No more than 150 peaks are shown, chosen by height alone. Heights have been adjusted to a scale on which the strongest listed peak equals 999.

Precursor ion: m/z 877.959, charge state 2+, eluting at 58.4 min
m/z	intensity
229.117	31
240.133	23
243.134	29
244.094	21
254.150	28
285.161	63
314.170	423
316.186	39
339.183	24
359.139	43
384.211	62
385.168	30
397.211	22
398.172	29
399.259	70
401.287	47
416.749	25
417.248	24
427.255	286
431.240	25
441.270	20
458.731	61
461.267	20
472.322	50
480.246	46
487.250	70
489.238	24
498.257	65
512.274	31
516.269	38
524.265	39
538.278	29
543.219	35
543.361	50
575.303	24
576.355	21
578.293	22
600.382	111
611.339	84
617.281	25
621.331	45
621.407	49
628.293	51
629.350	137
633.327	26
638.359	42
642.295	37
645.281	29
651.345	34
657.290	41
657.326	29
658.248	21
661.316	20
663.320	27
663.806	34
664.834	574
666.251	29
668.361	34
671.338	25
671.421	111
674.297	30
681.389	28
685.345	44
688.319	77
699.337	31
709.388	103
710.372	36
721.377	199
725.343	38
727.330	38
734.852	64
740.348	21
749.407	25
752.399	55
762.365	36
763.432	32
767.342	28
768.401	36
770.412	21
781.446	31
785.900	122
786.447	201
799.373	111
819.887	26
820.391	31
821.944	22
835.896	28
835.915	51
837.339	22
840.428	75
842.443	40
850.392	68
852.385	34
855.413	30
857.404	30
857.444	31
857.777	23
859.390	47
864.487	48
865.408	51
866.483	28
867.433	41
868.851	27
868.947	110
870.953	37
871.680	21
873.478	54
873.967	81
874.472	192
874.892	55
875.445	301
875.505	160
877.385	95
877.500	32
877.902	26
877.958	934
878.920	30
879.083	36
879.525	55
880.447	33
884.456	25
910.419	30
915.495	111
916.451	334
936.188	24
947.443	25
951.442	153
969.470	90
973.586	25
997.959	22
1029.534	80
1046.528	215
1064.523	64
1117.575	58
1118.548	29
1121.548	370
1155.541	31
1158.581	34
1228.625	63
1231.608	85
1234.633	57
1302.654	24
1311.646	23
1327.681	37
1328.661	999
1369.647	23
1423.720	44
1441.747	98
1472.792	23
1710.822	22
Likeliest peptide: AIELPNAMEN(+0.98)AGAALIR (prob. 99%)
Mods: deamidation on N10
Elemental formula: C75H127N21O25S
Backbone bonds with an ion: 14 of 16
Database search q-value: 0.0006
Neutral mass: 1753.903 Da
Identified fragments: y3 401.287, y4 472.322, y5 543.361, y6 600.382, y7 671.421, y8 786.447, y9 915.495, y10 1046.528, y11 1117.575, y12 1231.608, y13 1328.661, y13(2+) 664.834, y14 1441.747, y14(2+) 721.377, y15(2+) 785.900, y16(2+) 842.443, b3 314.170, b4 427.255, b7 709.388, b8 840.428, b9 969.470, b11 1155.541, y13-NH3 1311.646, a4 399.259, a7 681.389, parent-H2O(2+) 868.947, parent(2+) 877.958, internal IE 243.134, internal N(+0.98)AG 244.094, internal PNAME 543.219, internal PNAMEN(+0.98) 658.248

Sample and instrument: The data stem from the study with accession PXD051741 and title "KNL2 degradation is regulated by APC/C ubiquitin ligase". Source species: Arabidopsis thaliana. Sample conditions: extract: IgG bead affinity purification, in-gel tryptic digest. The protein sample was treated with trypsin for digestion. Tandem mass spectra were obtained on maXis.